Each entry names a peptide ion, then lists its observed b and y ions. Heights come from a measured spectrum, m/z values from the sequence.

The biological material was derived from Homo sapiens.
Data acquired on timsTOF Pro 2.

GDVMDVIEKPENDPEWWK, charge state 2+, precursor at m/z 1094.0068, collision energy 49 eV
272.124 , 999 <b3>; 403.165 , 37 <b4>; 518.192 , 241 <b5>; 519.271 , 204 <y3>; 617.260 , 316 <b6>;
648.314 , 338 <y4>; 730.344 , 423 <b7>; 745.367 , 795 <y5>; 859.387 , 260 <b8>; 860.394 , 379 <y6>;
974.437 , 186 <y7>; 987.482 , 186 <b9>; 1084.534 , 264 <b10>; 1103.479 , 357 <y8>; 1200.532 , 316 <y9>;
1328.627 , 223 <y10>; 1442.647 , 89 <b13>; 1570.754 , 175 <y12>

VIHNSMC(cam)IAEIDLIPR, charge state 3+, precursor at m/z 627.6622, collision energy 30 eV
498.340 , 864 <y4>; 513.747 , 999 <b9^2+>; 578.268 , 839 <b10^2+>; 613.367 , 570 <y5>; 726.451 , 602 <y6>;
842.365 , 628 <b7>; 855.493 , 371 <y7>; 926.531 , 737 <y8>; 955.449 , 256 <b8>; 1026.486 , 423 <b9>;
1155.529 , 64 <b10>

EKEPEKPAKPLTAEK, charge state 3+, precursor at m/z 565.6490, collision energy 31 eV
329.692 , 683 <y6^2+>; 387.187 , 593 <b3>; 448.240 , 501 <y4>; 541.832 , 350 <y10^2+>; 561.324 , 303 <y5>;
606.353 , 450 <y11^2+>; 613.283 , 268 <b5>; 654.880 , 999 <y12^2+>; 658.377 , 424 <y6>; 710.396 , 87 <b13^2+>;
719.401 , 627 <y13^2+>; 954.562 , 303 <y9>

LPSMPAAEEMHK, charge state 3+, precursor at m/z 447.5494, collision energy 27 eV
284.172 , 309 <y2>; 408.189 , 999 <y7^2+>; 415.212 , 460 <y3>; 429.217 , 739 <b4>; 456.716 , 860 <y8^2+>;
522.236 , 648 <y9^2+>; 544.255 , 769 <y4>; 614.278 , 157 <y11^2+>; 673.297 , 557 <y5>; 744.334 , 466 <y6>;
797.386 , 73 <b8>; 815.372 , 430 <y7>; 912.424 , 497 <y8>; 1130.497 , 648 <y10>

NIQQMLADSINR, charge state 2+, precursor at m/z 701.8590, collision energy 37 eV
356.193 , 709 <b3>; 484.251 , 404 <b4>; 489.278 , 368 <y4>; 604.305 , 357 <y5>; 615.292 , 481 <b5>;
675.342 , 870 <y6>; 788.426 , 554 <y7>; 799.413 , 274 <b7>; 919.467 , 999 <y8>; 1047.525 , 456 <y9>;
1175.584 , 368 <y10>

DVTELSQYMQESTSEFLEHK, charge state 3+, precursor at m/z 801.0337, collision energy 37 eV
284.172 , 999 <y2>; 316.150 , 606 <b3>; 413.214 , 459 <y3>; 445.193 , 428 <b4>; 526.298 , 433 <y4>;
558.277 , 571 <b5>; 645.309 , 107 <b6>; 667.815 , 403 <y11^2+>; 673.367 , 525 <y5>; 733.335 , 678 <y12^2+>;
773.368 , 224 <b7>; 802.409 , 601 <y6>; 814.867 , 790 <y13^2+>; 889.441 , 454 <y7>; 922.412 , 352 <y15^2+>;
936.431 , 454 <b8>; 978.954 , 479 <y16^2+>; 990.489 , 525 <y8>; 1043.475 , 489 <y17^2+>; 1077.521 , 321 <y9>;
1093.999 , 392 <y18^2+>; 1206.564 , 734 <y10>; 1334.622 , 301 <y11>; 1465.663 , 168 <y12>

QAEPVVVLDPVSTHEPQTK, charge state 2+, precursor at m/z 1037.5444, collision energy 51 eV
248.160 , 440 <y2>; 329.146 , 999 <b3>; 426.198 , 773 <b4>; 473.272 , 515 <y4>; 525.267 , 509 <b5>;
624.335 , 748 <b6>; 723.404 , 377 <b7>; 739.373 , 113 <y6>; 836.488 , 295 <b8>; 927.453 , 773 <y8>;
1123.574 , 415 <y10>; 1238.601 , 377 <y11>; 1450.754 , 119 <y13>; 1472.774 , 572 <b14>; 1549.822 , 358 <y14>